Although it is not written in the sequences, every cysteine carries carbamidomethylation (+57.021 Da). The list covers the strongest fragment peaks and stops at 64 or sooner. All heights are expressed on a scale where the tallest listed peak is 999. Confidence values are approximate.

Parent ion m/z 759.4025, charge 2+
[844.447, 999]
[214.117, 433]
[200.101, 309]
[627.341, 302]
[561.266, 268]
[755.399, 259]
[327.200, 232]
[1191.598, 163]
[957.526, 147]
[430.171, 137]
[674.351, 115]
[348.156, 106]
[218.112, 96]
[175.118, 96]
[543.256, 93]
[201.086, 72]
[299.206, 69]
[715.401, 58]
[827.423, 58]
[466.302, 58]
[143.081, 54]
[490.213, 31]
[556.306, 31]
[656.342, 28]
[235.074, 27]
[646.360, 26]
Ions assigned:
mz,ion
218.11,y2+
844.45,y9+
957.53,y10+
1191.60,y12+
143.08,b2+
214.12,b3+
327.20,b4+
561.27,b6+
674.35,b7+
200.10,y2-H2O+
201.09,y2-NH3+
827.42,y9-NH3+
543.26,b6-H2O+
656.34,b7-H2O+
299.21,a4+
235.07,internal-SM(ox)
348.16,internal-LSM(ox)
556.31,internal-PTKTGA
Proposed sequence: AAALSM(ox)IPTKTGAAQA
Confidence: high
Mass error: -1.0 ppm
Explained intensity: 77%
Bonds covered: 6 of 15
Observed mass: 1516.790 Da
Stretches of unproven order: S5-M6, P8-A14, Q15-A16

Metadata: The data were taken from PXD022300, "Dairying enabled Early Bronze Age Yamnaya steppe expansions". The digestion used trypsin. Data acquired on Q Exactive HF.